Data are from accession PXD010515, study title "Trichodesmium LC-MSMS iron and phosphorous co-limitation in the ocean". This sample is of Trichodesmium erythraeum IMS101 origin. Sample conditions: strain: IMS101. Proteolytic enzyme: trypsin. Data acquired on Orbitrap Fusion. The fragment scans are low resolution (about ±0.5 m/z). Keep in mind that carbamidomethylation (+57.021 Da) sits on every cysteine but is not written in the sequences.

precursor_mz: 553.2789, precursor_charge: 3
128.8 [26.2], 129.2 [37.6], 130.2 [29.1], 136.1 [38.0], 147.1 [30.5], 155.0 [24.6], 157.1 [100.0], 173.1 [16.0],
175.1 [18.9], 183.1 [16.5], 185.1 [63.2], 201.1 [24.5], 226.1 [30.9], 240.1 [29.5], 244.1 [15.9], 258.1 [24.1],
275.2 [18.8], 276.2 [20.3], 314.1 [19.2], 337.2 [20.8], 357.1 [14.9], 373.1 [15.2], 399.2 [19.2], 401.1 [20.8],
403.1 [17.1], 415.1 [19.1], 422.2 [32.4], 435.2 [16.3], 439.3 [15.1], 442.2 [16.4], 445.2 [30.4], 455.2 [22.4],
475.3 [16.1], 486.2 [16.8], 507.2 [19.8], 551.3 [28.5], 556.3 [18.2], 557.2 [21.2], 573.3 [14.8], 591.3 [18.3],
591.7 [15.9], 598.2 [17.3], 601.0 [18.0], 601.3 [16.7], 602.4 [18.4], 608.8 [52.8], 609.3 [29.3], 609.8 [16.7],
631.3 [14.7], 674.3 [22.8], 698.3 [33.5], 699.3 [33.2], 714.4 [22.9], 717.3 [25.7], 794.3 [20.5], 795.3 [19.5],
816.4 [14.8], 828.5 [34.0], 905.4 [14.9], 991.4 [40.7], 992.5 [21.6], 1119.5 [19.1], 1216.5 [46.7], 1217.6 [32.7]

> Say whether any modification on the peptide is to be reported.
No, there is none to report.

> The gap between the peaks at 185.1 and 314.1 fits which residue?
The step is 129.0; glutamate (E) has residue mass 129.0 and matches it.

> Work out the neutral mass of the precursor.
1656.815 Da, from (m/z − 1.00728) × 3.

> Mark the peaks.
147.1 y1 +K, 275.2 y2 +K, 422.2 y3 +F, 551.3 y4 +E, 276.2 y4 2+, 714.4 y5 +Y, 828.5 y6 +N, 991.4 y7 +Y, 1119.5 y8 +Q, 1216.5 y9 +P, 608.8 y9 2+, 185.1 b2 +AL, 314.1 b3 +E, 442.2 b4 +Q, 258.1 y2-NH3, 157.1 a2, 136.1 immonium Y, 992.5 y7 isotope, 1217.6 y9 isotope

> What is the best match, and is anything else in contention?
ALEQPQYNYEFKK - secure, 99%

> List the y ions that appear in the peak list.
y1, y2, y3, y4, y5, y6, y7, y8 and y9.

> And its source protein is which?
SSU ribosomal protein S1P (Tery_2502, Q111W5), residues 23 to 35.

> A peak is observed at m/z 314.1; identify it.
Ion: b3. m/z: 314.1. Corresponds to the first 3 residues (ALE), charge 1+.

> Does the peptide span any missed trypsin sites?
The enzyme failed to cut after K12, giving a count of 1.